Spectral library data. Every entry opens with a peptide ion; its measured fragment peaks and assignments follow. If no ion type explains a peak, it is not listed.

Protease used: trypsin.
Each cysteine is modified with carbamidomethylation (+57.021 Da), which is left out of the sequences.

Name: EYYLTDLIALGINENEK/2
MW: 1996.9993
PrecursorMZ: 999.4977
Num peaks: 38
136.077 89 immonium Y
249.157 37 int(YL-CO)
258.144 14 y_2-H2O
275.100 32 b_2-H2O
276.156 14 y_2
277.152 48 int(YL)
285.154 28 int(GIN)
293.109 90 b_2
330.163 27 int(LTD)
373.167 29 y_3-NH3
390.194 64 y_3
414.193 28 int(GINE)
438.160 27 b_3-H2O
456.168 70 b_3
501.237 21 y_4-H2O
502.218 24 y_4-NH3
519.231 40 y_4
541.263 15 a_4
569.256 29 b_4
616.258 37 y_5-NH3
633.283 78 y_5
652.288 34 b_5-H2O
670.320 21 b_5
746.361 19 y_6
767.328 45 b_6-H2O
785.339 44 b_6
786.359 16 y_7-NH3
803.379 88 y_7
898.397 21 b_7
898.441 31 y_8-H2O
916.461 72 y_8
970.479 35 y_9-NH3
987.499 100 y_9
1011.514 21 b_8
1083.541 22 y_10-NH3
1100.591 67 y_10
1328.710 24 y_12
1429.748 72 y_13
Assignment confidence: confident

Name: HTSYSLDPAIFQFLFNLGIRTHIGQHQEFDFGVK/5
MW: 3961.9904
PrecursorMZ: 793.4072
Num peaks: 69
276.134 26 int(FQ)
282.181 7 int(PAI)
284.125 5 int(DPA)
303.202 5 y_3
316.150 3 int(SLD)
389.220 8 int(IFQ)
402.681 4 b_7^2+
423.203 9 int(FQF)
450.272 39 y_4
451.207 25 b_8^2+
477.722 3 b_9-H2O^2+
486.726 12 b_9^2+
489.210 4 b_4
536.287 4 int(IFQF)
543.266 11 b_10^2+
553.767 7 y_9^2+
557.311 3 int(PAIFQ)
558.231 9 b_5-H2O
565.301 3 y_5
576.242 13 b_5
616.805 3 b_11^2+
646.308 3 y_11^2+
646.813 3 y_11^2+ isotope
671.316 9 b_6-H2O
689.325 11 b_6
702.852 4 y_12^2+
703.348 4 y_12^2+ isotope
712.361 6 y_6
732.707 3 y_19^3+
754.361 3 b_13^2+
781.738 16 y_20^3+
782.072 26 y_20^3+ isotope
786.338 16 b_7-H2O
804.352 99 b_7
819.436 18 y_21^3+
819.768 33 y_21^3+ isotope
823.414 3 y_7-H2O
841.407 9 y_7
868.458 28 y_22^3+
868.790 50 y_22^3+ isotope
899.948 3 y_15^2+
900.457 5 y_15^2+ isotope
911.150 12 y_23^3+
911.477 23 y_23^3+ isotope
944.445 7 a_9
947.475 5 y_16-H2O^2+
952.455 3 y_8-NH3
954.438 13 b_9-H2O
960.174 25 y_24^3+
960.502 48 y_24^3+ isotope
969.471 9 y_8
972.443 100 b_9
985.004 12 y_17^2+
997.863 6 y_25^3+
1041.545 7 y_18^2+
1053.890 3 y_27^3+
1057.531 6 a_10
1067.521 6 b_10-H2O
1085.527 44 b_10
1098.574 11 y_19^2+
1106.537 7 y_9
1133.569 3 b_29^3+
1172.103 15 y_20^2+
1228.653 9 y_21^2+
1232.600 7 b_11
1291.609 11 y_11
1302.186 13 y_22^2+
1360.658 3 b_12
1404.707 3 y_12
Assignment confidence: confident

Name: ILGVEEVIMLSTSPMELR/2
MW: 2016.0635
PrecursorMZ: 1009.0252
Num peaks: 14
284.194 18 b_3
288.200 19 y_2
399.235 12 y_3-H2O
628.324 22 y_5-NH3
645.332 51 y_5
732.379 11 y_6
833.427 11 y_7
920.440 100 y_8
984.523 22 b_9
1015.506 15 y_9-H2O
1033.531 37 y_9
1164.573 73 y_10
1277.638 95 y_11
1376.742 16 y_12
Assignment confidence: confident

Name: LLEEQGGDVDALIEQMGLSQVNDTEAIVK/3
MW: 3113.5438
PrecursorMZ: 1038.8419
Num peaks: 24
227.176 37 b_2
246.182 24 y_2
302.133 17 int(TEA)
356.223 15 b_3
359.262 22 y_3
371.192 29 int(IEQ)
413.239 14 int(DALI)
430.306 18 y_4
484.274 19 int(LIEQ)
485.268 26 b_4
775.414 24 y_7
824.390 18 b_8-H2O
872.447 16 y_8-NH3
941.443 16 b_9
988.539 84 y_9
1056.477 29 b_10
1109.515 25 b_11-H2O
1127.521 45 b_11
1203.601 100 y_11
1222.596 22 b_12-H2O
1240.615 87 b_12
1316.684 26 y_12
1353.678 24 b_13
1373.709 53 y_13
Assignment confidence: confident